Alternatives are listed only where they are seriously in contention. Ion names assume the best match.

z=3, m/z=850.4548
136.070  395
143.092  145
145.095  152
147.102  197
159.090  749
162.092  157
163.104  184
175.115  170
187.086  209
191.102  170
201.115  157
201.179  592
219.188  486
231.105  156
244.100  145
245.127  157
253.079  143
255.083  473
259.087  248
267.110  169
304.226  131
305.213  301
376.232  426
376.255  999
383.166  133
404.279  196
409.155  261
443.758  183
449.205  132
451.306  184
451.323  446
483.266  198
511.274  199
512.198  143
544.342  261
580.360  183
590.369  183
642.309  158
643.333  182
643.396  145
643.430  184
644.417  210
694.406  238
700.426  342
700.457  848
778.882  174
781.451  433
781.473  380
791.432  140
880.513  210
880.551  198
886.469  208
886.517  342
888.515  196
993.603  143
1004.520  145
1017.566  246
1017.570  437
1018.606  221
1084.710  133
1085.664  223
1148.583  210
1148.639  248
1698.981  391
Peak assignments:
| m/z | ion |
|---|---|
| 159.090 | imm. W |
| 305.213 | tag ion |
| 376.255 | b1 |
| 409.155 | int MYN |
| 451.323 | y1 |
| 511.274 | int PAVGW |
| 544.342 | b3 |
| 580.360 | y2 |
| 642.309 | int PAVGWM |
| 643.396 | b4 |
| 694.406 | y3 |
| 700.426 | b5 |
| 781.451 | y4 |
| 880.513 | y5 |
| 886.517 | b6 |
| 993.603 | y6 |
| 1017.566 | b7 |
| 1148.583 | b8 |
Suggested sequence: [iTRAQ8plex]-APAVGWMMYNMLVSNEK[iTRAQ8plex] (almost certain)
Monoisotopic mass: 2548.3102 Da; Precursor mass error: +12.7 ppm; Bonds covered: 13 of 16; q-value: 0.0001; Species: Arachis hypogaea; Order taken from the database: P2-A3, Y9-M11

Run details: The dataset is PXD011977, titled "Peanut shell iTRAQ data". Origin (species): Arachis hypogaea. The sample: run type: fraction series; material: shell; extract: high-pH reversed-phase peptide fraction; itraq channels: mixed treatment conditions. Digestion enzyme: trypsin. Recorded on TripleTOF 5600.